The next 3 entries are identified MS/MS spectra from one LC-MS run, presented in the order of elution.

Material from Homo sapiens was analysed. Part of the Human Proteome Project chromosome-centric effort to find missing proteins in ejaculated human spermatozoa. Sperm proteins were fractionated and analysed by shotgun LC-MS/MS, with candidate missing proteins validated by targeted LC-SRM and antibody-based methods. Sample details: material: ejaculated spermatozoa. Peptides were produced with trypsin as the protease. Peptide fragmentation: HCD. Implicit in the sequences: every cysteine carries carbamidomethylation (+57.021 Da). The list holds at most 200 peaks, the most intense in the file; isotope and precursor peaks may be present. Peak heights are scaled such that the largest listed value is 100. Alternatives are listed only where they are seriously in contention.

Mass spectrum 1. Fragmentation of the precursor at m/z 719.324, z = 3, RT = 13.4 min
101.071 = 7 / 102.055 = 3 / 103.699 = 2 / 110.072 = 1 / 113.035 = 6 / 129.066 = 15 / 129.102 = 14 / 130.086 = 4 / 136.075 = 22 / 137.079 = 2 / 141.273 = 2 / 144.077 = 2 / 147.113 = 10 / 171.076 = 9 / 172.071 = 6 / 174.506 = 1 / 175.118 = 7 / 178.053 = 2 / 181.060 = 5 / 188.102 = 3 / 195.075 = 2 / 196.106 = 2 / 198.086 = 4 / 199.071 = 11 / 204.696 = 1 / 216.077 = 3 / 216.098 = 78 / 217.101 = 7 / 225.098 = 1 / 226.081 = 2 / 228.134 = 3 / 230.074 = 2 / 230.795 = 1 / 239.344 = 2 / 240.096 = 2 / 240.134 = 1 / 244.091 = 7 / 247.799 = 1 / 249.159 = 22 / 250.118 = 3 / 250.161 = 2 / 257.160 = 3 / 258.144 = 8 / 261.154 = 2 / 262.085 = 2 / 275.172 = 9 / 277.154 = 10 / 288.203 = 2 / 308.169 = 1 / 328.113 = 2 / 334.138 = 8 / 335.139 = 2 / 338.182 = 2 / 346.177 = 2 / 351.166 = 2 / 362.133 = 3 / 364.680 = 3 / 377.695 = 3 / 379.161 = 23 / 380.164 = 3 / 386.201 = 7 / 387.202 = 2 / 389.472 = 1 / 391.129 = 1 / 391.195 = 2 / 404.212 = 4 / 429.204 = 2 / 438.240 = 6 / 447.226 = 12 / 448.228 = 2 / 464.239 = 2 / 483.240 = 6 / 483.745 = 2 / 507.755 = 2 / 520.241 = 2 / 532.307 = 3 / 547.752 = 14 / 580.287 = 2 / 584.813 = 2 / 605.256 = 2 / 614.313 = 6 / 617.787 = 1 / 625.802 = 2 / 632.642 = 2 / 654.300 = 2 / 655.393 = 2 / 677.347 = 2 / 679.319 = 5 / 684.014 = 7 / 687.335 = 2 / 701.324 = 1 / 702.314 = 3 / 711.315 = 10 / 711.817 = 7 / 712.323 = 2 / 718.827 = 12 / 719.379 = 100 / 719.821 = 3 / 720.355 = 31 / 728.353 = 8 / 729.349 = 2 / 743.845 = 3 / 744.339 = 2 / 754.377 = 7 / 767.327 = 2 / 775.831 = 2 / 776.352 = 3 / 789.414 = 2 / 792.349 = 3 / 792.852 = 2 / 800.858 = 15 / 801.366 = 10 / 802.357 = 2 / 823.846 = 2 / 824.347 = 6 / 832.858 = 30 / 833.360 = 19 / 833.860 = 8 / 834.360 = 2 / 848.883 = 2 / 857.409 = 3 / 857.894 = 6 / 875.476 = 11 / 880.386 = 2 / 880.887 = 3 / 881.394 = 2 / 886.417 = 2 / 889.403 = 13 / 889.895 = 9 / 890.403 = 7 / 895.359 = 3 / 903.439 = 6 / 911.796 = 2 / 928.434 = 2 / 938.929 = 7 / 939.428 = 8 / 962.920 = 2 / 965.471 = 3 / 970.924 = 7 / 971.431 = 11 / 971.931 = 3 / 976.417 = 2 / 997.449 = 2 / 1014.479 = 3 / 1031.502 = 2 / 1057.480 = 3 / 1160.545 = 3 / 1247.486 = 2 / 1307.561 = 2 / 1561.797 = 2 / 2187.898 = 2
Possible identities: {"TNYINENM(ox)EQNEQKEQK": 0.99}
Elemental formula: C87H138N26O36S
Source protein: Leucine-rich repeat-containing protein 37B (LRRC37B, Q96QE4)
Protein positions: 873-889
Ions assigned:
- b2, 216.098
- y13++, 832.858
- b3, 379.161
- int YI-CO, 249.159
- imm Y, 136.075
- y13++ isotope, 833.360
- y13-CH4SO++, 800.858
- y1-H2O, 129.102
- y14++, 889.403
- y15++ isotope, 971.431
- b2-NH3, 199.071
- y1, 147.113
- y13-CH4SO++ isotope, 801.366
- y11++, 711.315
- int YI, 277.154
- y2, 275.172
- y13++ 2nd isotope, 833.860
- y15-CH4SO++ isotope, 939.428
- y2-NH3, 258.144
- y15-CH4SO++, 938.929
- y15++, 970.924
- y11++ isotope, 711.817
- y3-H2O, 386.201
- b2 isotope, 217.101
- int NE, 244.091
- imm Q, 101.071
- y13-NH3++, 824.347
- y7, 903.439
- y11-CH4SO++, 679.319
- y3, 404.212
- y1-NH3, 130.086
- b2-H2O, 198.086
- y9, 1160.545
- y2-H2O, 257.160
- y11-H2O++, 702.314
- b3-NH3, 362.133
- y8-NH3, 1014.479
- a2, 188.102
- imm E, 102.055
- y14-NH3++, 880.887
- y4, 532.307
- b3 isotope, 380.164
- int IN, 228.134
- y15++ 2nd isotope, 971.931
- y13-H2O++, 823.846
- int YINE, 520.241
- y12++, 775.831
- y8-NH3++, 507.755
- a3, 351.166
- y12-NH3++, 767.327
- y14-H2O++, 880.386
- y13++ 3rd isotope, 834.360
- y8, 1031.502
- y14-NH3++ isotope, 881.394
- y6, 789.414
- y7-NH3, 886.417
- y11++ 2nd isotope, 712.323
- y10, 1307.561
- int NYI, 391.195
- int YI-CO isotope, 250.161
- int NM(ox), 262.085
- y3-H2O isotope, 387.202
- int NE-H2O, 226.081
- y10++, 654.300
- imm Y isotope, 137.079
- int ENM(ox), 391.129

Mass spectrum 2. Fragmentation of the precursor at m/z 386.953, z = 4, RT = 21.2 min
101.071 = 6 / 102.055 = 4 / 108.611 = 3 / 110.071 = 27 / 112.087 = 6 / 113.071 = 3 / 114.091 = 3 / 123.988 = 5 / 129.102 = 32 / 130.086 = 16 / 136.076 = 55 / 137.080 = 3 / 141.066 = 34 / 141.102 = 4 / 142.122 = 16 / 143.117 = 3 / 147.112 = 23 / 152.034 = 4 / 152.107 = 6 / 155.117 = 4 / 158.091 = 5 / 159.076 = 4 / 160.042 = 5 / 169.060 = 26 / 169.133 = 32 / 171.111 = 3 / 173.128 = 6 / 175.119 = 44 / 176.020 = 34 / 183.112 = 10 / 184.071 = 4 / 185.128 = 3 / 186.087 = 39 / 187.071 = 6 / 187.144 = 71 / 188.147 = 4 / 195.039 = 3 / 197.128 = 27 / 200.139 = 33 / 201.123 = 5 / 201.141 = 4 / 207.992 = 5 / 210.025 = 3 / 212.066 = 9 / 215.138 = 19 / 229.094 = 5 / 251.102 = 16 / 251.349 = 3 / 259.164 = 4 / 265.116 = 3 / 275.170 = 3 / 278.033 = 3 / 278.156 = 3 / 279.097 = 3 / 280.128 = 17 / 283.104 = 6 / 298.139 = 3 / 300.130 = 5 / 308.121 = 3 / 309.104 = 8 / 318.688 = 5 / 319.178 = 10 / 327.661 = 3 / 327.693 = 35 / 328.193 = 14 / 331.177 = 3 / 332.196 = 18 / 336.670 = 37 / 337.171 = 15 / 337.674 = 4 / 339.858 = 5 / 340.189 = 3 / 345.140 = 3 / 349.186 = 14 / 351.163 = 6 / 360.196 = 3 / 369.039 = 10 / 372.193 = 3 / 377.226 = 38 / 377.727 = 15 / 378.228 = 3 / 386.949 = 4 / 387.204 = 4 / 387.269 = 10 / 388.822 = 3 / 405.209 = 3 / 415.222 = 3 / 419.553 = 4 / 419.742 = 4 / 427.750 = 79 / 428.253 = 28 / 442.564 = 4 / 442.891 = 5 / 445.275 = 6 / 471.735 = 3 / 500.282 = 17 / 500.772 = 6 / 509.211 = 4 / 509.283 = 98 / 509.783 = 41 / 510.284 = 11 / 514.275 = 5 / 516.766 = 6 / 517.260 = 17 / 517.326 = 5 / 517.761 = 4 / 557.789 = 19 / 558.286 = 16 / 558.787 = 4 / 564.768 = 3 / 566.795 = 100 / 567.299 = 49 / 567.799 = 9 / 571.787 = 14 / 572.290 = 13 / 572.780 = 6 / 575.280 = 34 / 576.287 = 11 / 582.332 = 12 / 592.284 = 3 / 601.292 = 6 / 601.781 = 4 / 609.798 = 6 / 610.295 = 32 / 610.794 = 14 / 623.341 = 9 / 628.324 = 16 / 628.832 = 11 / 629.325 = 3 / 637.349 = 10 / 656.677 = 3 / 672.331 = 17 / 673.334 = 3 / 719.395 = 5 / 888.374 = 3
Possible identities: {"ANNIDYTVHSVRR": 0.99}
Elemental formula: C65H105N23O21
Source protein: Tripeptidyl-peptidase 2 (TPP2, P29144)
Protein positions: 468-480
Ions assigned:
- y9++, 566.795
- y8++, 509.283
- y7++, 427.750
- imm Y, 136.076
- y9++ isotope, 567.299
- y1, 175.119
- y8++ isotope, 509.783
- b2, 186.087
- y6++, 377.226
- y5++, 327.693
- y7++ isotope, 428.253
- imm H, 110.071
- b2-NH3, 169.060
- y9-H2O++, 557.789
- y8-H2O++, 500.282
- int DY-CO, 251.102
- y9-H2O++ isotope, 558.286
- y6++ isotope, 377.727
- y5++ isotope, 328.193
- y8++ 2nd isotope, 510.284
- int TV-H2O, 183.112
- y5-NH3++, 319.178
- y5-NH3, 637.349
- y9++ 2nd isotope, 567.799
- y10++, 623.341
- y8-NH3++, 500.772
- imm R-NH3, 112.087
- int TV-CO, 173.128
- b3-NH3, 283.104
- y5-H2O++, 318.688
- int TV, 201.123
- y8+++, 339.858
- int NN, 229.094
- a2, 158.091
- b3, 300.130
- y9-H2O++ 2nd isotope, 558.787
- y4++, 259.164
- int DY, 279.097
- y6++ 2nd isotope, 378.228
- y8+++ isotope, 340.189
- imm Y isotope, 137.080
- int YT, 265.116

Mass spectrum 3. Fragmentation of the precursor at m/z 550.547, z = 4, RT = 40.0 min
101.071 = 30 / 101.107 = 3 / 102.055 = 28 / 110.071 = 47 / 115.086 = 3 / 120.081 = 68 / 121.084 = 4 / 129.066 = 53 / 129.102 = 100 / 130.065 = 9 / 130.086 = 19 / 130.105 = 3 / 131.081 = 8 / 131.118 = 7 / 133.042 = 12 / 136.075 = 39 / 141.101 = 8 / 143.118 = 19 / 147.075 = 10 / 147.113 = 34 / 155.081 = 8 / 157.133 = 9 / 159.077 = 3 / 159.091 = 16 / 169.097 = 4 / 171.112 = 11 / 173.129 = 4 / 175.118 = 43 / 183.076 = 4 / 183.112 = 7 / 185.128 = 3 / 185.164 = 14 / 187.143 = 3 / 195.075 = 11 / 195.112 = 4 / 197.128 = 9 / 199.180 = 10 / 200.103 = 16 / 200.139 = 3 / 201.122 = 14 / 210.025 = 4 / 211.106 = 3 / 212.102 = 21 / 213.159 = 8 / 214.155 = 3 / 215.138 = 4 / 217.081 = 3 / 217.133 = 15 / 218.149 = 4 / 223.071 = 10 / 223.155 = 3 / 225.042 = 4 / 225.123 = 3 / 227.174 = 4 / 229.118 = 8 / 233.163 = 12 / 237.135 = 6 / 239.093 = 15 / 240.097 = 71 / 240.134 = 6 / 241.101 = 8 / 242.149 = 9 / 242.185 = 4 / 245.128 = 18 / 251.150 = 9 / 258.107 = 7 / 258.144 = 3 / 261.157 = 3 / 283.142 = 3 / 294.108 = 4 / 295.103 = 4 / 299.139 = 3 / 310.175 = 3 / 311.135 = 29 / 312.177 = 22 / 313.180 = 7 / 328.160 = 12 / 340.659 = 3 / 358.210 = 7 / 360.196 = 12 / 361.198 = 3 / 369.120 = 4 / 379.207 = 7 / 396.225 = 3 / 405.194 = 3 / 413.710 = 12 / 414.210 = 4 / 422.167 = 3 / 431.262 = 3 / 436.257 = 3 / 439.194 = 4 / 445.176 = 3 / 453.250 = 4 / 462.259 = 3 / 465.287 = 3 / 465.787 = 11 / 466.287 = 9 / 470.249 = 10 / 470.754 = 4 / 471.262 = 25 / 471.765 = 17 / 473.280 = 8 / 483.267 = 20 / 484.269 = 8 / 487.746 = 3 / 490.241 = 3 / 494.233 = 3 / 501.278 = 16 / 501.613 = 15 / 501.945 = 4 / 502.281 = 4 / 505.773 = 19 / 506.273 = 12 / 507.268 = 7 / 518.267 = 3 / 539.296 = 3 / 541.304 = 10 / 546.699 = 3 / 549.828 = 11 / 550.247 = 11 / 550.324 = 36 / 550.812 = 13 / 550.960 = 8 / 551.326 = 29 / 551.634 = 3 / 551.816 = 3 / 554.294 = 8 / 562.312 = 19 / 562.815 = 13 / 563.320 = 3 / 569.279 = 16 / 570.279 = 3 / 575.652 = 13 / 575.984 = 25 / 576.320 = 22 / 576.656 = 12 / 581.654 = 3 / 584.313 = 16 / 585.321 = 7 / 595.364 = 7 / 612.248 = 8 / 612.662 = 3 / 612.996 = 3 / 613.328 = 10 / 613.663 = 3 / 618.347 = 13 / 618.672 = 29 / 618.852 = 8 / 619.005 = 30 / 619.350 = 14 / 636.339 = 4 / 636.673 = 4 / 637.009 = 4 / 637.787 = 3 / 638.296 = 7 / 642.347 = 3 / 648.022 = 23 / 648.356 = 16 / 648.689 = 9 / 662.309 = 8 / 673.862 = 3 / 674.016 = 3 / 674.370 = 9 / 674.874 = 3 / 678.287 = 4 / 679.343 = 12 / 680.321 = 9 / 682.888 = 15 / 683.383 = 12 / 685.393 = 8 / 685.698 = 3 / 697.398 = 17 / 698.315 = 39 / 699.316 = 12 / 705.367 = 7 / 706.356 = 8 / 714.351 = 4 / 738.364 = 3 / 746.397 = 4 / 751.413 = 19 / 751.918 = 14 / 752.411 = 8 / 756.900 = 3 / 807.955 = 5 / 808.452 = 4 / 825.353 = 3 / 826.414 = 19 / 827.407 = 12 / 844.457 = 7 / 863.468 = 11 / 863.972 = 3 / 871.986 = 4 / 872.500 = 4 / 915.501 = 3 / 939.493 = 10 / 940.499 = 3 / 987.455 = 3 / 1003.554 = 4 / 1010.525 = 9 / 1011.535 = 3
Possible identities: {"EQAQQLHQLLALKEQEHR": 0.99}
Elemental formula: C94H155N31O30
Source protein: Leucine-rich repeat and coiled-coil domain-containing protein 1 (LRRCC1, Q9C099)
Protein positions: 572-589
Ions assigned:
- b2-H2O, 240.097
- imm H, 110.071
- y1, 175.118
- y5, 698.315
- imm Q, 101.071
- b3-H2O, 311.135
- a1, 102.055
- y16+++, 648.022
- y2, 312.177
- y9++, 562.312
- y6, 826.414
- y8++, 505.773
- y4, 569.279
- y16+++ isotope, 648.356
- y12+++, 501.278
- y12+++ isotope, 501.613
- y11++, 682.888
- y9++ isotope, 562.815
- y6++, 413.710
- y8++ isotope, 506.273
- int QAQ, 328.160
- y5 isotope, 699.316
- y14-NH3++, 863.468
- y7, 939.493
- y7++, 470.249
- y11-NH3++, 674.370
- y16+++ 2nd isotope, 648.689
- y8, 1010.525
- b2-H2O isotope, 241.101
- int QLH, 379.207
- b2, 258.107
- y2 isotope, 313.180
- int QQLH, 507.268
- y13++, 807.955
- y12+++ 2nd isotope, 501.945
- b4-H2O, 439.194
- y7++ isotope, 470.754
- y12+++ 3rd isotope, 502.281
- y13++ isotope, 808.452
- y14++, 871.986
- y6++ isotope, 414.210
- y9++ 2nd isotope, 563.320
- y14-NH3++ isotope, 863.972
- y8 isotope, 1011.535
- y7 isotope, 940.499
- y4 isotope, 570.279
- y6-NH3++, 405.194
- y14+++, 581.654
- y5-H2O++, 340.659
- y11-NH3++ isotope, 674.874
- imm K, 101.107